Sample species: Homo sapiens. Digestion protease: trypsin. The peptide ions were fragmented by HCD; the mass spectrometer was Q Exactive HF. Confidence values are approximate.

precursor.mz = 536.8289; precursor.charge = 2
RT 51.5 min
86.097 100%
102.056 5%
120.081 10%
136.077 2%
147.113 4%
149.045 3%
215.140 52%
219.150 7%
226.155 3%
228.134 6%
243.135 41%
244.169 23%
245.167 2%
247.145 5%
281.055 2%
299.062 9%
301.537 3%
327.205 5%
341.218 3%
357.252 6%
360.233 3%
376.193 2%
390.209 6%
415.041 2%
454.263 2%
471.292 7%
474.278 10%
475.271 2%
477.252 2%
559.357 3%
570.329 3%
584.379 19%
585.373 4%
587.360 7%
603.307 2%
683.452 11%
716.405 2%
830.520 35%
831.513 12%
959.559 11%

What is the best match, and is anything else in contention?
IEFVLNLPK
ID confidence: very high

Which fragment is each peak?
86.097 = immonium L/I | 102.056 = immonium E | 120.081 = immonium F | 147.113 = y1 | 215.140 = a2 | 219.150 = internal FV-CO | 226.155 = y2-H2O | 228.134 = internal LN | 243.135 = b2 | 244.169 = y2 | 247.145 = internal FV | 327.205 = internal VLN | 341.218 = internal LNL | 357.252 = y3 | 360.233 = internal FVL | 390.209 = b3 | 454.263 = y4-NH3 | 471.292 = y4 | 584.379 = y5 | 683.452 = y6 | 716.405 = b6 | 830.520 = y7 | 959.559 = y8

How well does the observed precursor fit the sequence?
By calculation the m/z is 536.8237, which means an error of +9.7 ppm.

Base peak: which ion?
What appears at m/z 86.097 is immonium L/I, namely the immonium ion of leucine or isoleucine.